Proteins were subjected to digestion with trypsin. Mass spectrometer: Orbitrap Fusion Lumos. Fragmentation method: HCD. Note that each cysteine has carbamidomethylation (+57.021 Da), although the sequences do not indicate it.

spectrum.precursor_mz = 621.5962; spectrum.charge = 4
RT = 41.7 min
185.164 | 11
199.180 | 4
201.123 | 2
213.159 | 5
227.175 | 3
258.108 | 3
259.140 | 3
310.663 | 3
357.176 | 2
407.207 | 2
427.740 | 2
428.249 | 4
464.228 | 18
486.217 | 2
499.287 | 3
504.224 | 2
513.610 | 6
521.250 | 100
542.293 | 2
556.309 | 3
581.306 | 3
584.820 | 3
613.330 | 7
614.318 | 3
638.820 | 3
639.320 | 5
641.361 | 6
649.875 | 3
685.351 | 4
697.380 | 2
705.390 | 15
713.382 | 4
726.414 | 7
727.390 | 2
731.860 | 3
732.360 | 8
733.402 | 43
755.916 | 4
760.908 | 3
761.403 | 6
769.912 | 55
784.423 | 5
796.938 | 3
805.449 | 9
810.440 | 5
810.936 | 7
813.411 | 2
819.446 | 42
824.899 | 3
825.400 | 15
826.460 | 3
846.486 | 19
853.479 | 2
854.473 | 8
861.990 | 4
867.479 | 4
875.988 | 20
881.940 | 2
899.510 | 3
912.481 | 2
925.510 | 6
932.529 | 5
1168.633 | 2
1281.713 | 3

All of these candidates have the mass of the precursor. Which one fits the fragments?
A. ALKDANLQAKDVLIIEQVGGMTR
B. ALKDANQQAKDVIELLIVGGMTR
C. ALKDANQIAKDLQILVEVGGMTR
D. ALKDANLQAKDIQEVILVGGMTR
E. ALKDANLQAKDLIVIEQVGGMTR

D: ALKDANLQAKDIQEVILVGGMTR.

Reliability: 99%
Labelled peaks:
ion	m/z
internal VI-CO	185.16
internal IL-CO	199.18
internal VI	213.16
internal IL	227.18
internal QE	258.11
y2-NH3	259.14
y6++	310.66
internal DIQ	357.18
y3	407.21
b8++	427.74
b4	428.25
y4	464.23
internal DIQE	486.22
b5	499.29
y5-NH3	504.22
b14+++	513.61
y5	521.25
b11++	584.82
b6	613.33
b12++	641.36
b13++	705.39
b7	726.41
y7	733.40
b14-H2O++	760.91
b14-NH3++	761.40
b14++	769.91
b15-H2O++	810.44
b15-NH3++	810.94
b15++	819.45
y8	846.49
b8	854.47
b16-NH3++	867.48
b16++	875.99
b9	925.51
b17++	932.53
b11	1168.63
b12	1281.71